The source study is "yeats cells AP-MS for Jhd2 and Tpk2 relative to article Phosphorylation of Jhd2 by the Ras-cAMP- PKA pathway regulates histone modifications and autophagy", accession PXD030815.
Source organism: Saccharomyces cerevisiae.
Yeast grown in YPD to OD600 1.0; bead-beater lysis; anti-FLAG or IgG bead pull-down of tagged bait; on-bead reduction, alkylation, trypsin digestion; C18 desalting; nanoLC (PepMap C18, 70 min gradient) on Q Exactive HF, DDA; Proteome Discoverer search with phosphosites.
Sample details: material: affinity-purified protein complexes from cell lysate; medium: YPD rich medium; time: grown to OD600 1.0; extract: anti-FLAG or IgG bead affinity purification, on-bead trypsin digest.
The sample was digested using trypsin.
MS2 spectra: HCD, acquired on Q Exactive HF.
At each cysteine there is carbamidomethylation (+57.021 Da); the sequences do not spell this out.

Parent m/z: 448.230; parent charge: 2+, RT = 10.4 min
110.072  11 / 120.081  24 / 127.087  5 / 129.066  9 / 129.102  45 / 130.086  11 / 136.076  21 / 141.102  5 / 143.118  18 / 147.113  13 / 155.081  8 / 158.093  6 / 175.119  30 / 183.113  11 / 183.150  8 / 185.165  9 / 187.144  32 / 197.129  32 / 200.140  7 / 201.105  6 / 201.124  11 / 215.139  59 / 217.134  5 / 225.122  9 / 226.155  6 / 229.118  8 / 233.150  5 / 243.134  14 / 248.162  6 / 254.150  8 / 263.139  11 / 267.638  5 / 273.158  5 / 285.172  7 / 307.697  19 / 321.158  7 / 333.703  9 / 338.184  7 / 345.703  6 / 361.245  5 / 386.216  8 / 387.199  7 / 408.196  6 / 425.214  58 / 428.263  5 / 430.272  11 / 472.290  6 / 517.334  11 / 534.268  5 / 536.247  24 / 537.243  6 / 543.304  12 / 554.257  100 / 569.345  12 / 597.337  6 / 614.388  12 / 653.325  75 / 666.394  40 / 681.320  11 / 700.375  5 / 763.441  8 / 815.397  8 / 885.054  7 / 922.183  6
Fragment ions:
y1: 175.119
y2: 338.184
y3: 425.214
y4: 554.257
y5: 653.325
b2: 243.134
y1-17: 158.093
y2-17: 321.158
y4-18: 536.247
b2-18: 225.122
a2: 215.139
int. VE-28: 201.124
int. VE: 229.118
imm(Y): 136.076
Matches:
#1 ELVESYR - very strong, 99%
Modified residues: none
Calculated monoisotopic mass: 894.4447 Da
Matched intensity: 44%
Cleavages seen: 5 of 6
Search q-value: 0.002
Protein's organism: Saccharomyces cerevisiae
Observed mass: 894.445 Da
Cleavage: one end was not made by the enzyme
Order not fixed by the main ion series: E1-L2